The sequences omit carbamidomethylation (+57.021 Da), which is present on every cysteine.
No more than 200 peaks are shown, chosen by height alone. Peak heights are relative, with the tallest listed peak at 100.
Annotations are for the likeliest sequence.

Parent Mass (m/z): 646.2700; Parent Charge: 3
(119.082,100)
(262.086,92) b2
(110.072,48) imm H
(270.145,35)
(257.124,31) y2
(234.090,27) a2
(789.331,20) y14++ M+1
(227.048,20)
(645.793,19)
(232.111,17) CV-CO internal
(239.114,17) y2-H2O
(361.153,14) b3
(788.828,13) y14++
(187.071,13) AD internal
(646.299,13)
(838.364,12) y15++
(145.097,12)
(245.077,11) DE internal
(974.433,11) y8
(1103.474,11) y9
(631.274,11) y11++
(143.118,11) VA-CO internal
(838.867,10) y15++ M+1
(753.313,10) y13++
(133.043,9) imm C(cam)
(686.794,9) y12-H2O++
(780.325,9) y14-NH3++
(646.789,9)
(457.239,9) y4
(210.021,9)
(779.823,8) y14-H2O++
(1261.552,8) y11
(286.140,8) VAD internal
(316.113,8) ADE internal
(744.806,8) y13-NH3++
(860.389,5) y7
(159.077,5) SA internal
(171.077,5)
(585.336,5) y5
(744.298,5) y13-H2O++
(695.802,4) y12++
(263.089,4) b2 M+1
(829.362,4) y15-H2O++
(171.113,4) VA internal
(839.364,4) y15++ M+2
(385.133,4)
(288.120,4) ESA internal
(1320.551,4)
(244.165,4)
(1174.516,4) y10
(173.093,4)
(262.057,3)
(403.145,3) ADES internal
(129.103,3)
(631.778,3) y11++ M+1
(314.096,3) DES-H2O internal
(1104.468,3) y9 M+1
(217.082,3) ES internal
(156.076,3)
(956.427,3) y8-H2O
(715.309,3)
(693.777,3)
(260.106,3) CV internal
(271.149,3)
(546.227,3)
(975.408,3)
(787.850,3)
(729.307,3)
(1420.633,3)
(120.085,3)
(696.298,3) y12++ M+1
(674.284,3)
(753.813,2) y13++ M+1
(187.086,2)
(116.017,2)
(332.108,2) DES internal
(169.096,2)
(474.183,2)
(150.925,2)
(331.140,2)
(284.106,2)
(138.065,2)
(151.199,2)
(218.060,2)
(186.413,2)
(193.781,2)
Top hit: TCVADESAENCDKSLHT (99%)
Mods: only the fixed ones
Formula: C75H121N23O33S2
Mass error: -2.9 ppm
Backbone bonds with an ion: 12 of 16
Measured neutral mass: 1935.788 Da

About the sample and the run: Sample species: Homo sapiens. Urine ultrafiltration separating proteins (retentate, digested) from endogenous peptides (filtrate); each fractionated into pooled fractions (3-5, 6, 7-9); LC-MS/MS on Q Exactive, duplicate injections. Experimental condition: material: urine; clinical group: healthy; extract: protein fraction (ultrafiltration retentate, digested); fraction: fraction 3-5; method: LC-MS/MS, Q Exactive. Precursor fragmentation: HCD.